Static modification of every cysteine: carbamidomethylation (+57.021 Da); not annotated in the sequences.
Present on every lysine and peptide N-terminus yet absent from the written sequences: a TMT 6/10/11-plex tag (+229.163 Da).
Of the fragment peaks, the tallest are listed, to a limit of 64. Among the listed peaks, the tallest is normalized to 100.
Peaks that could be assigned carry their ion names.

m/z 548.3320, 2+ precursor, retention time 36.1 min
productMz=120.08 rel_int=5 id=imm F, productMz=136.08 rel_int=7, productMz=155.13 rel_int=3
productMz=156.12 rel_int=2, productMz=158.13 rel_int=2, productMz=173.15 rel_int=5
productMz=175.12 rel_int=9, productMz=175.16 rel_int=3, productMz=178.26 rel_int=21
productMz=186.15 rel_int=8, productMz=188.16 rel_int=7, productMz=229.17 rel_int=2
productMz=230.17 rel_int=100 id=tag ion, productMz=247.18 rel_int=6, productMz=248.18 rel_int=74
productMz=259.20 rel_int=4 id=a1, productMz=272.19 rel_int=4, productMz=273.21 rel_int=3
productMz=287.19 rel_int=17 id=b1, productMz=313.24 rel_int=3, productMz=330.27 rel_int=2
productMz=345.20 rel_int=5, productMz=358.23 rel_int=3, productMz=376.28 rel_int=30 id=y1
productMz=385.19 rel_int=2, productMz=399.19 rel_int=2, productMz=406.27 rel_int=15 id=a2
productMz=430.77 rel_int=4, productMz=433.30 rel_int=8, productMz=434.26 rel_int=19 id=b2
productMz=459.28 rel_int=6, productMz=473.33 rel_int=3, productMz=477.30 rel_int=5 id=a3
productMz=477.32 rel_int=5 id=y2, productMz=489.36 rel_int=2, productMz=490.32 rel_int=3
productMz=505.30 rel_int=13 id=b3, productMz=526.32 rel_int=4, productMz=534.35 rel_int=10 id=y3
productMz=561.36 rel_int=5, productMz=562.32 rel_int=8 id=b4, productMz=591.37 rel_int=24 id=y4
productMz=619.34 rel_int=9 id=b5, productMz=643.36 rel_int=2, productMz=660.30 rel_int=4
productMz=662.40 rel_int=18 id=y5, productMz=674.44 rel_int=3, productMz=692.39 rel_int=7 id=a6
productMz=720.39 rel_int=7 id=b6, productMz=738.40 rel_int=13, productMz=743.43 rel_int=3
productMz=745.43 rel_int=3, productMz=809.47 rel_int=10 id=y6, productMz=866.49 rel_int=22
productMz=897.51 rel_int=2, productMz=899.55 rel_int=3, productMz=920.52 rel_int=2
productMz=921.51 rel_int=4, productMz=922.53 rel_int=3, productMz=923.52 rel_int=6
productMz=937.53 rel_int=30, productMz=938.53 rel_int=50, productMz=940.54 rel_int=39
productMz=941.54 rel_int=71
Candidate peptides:
1. GFAGGTK: near certain
Calculated monoisotopic mass: 1094.6490 Da
Precursor mass error: +0.4 ppm
Matched intensity: 39%
Species: Cricetulus griseus
Precursor neutral mass: 1094.649 Da
Order taken from the database: none

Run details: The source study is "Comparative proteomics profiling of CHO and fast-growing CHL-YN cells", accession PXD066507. Sampled organism(s): Cricetulus griseus. Experimental condition: tmt channels: CHO-K1-IgG cells, CHL-YN-IgG cells, lung tissue (triplicates); fraction: 12. Peptides were generated by digestion with trypsin. Which instrument and fragmentation? Orbitrap Fusion Lumos and HCD.